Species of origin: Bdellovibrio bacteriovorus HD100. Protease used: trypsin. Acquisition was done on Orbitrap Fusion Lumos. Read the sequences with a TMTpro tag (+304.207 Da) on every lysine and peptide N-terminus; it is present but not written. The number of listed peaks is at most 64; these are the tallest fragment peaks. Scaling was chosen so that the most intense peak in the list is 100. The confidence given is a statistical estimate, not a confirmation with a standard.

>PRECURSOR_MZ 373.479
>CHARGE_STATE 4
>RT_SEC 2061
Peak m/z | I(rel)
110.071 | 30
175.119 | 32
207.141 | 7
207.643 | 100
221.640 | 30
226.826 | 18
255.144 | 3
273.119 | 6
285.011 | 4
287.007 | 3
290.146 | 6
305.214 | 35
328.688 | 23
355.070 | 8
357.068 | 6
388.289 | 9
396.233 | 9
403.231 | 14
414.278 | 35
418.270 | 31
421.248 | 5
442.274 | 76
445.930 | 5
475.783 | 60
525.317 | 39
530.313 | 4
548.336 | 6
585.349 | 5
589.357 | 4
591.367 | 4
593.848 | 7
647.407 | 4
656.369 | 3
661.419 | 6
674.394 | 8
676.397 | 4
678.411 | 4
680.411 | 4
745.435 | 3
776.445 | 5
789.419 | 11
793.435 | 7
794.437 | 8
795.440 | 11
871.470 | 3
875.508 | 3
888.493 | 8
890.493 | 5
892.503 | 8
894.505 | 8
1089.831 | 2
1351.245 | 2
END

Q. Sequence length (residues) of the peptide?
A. Number of residues: 7.

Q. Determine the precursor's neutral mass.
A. A neutral mass of 1489.887 Da follows from (m/z − 1.00728) × 4.

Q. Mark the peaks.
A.
y1	175.119
y2	290.146
y3	403.231
y4^2+	418.270
y5^2+	475.783
y6^2+	525.317
b1	442.274
b1^2+	221.640
b3	656.369
b3^2+	328.688
y2-NH3	273.119
a1	414.278
int(DK)	548.336
int(VDK)	647.407
int(DKI)	661.419
int(DKID)	776.445
Imm-H	110.071
intact tag	305.214

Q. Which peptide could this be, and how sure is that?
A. HVDKIDR
Estimated confidence: near certain
Other contenders: none in contention